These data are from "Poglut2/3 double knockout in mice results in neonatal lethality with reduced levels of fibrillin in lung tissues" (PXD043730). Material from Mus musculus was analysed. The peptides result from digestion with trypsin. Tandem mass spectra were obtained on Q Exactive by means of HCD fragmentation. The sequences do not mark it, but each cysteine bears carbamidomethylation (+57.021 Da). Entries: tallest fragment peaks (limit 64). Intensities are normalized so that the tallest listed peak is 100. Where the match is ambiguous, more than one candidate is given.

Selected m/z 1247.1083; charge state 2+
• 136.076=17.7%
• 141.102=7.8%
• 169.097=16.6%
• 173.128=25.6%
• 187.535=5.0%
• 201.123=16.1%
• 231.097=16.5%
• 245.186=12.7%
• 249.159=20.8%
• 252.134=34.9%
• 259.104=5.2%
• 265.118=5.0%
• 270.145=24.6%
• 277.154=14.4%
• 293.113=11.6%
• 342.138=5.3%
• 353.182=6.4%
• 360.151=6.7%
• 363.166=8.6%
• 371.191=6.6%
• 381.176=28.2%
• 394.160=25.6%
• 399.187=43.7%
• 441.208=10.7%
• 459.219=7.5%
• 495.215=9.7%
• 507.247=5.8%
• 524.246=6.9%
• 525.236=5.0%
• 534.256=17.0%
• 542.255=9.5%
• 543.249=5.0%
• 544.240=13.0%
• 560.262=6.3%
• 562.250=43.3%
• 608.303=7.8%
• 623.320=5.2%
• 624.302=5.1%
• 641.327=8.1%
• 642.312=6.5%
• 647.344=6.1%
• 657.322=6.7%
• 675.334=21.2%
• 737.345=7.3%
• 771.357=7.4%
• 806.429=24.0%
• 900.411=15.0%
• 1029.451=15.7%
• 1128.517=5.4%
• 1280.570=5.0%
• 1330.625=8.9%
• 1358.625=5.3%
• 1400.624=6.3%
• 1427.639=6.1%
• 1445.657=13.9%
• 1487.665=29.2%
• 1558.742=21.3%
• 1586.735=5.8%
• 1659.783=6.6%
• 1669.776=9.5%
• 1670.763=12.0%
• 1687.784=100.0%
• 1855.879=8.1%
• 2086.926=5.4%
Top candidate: TVSGNTVEYELHDLEPATEYIL
ID confidence: high, 90%
Error: +2.5 ppm
Intensity explained: 69%
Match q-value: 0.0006
Taxon: Mus musculus
Cleavage: one end was not made by the enzyme
Order taken from the database: T1-V2, S3-N5, V7-H12, P16-A17, T18-Y20
Peaks accounted for: 136.076 = immonium Y, 141.102 = int PA-28, 169.097 = int PA, 173.128 = a2, 201.123 = b2, 231.097 = int TE, 245.186 = y2, 249.159 = int YI-28, 259.104 = int SGN, 265.118 = int EY-28, 270.145 = b3-18, 277.154 = int YI, 293.113 = int EY, 360.151 = int SGNT, 394.160 = int TEY, 399.187 = int EPAT, 441.208 = b5-18, 459.219 = b5, 507.247 = int TEYI, 542.255 = b6-18, 543.249 = b6-17, 560.262 = b6, 562.250 = int PATEY, 641.327 = b7-18, 642.312 = b7-17, 675.334 = int PATEYI, 771.357 = b8-17, 806.429 = y7, 1330.625 = b12, 1427.639 = b13-18, 1445.657 = b13, 1558.742 = b14, 1659.783 = a15, 1669.776 = b15-18, 1670.763 = b15-17, 1687.784 = b15, 1855.879 = b17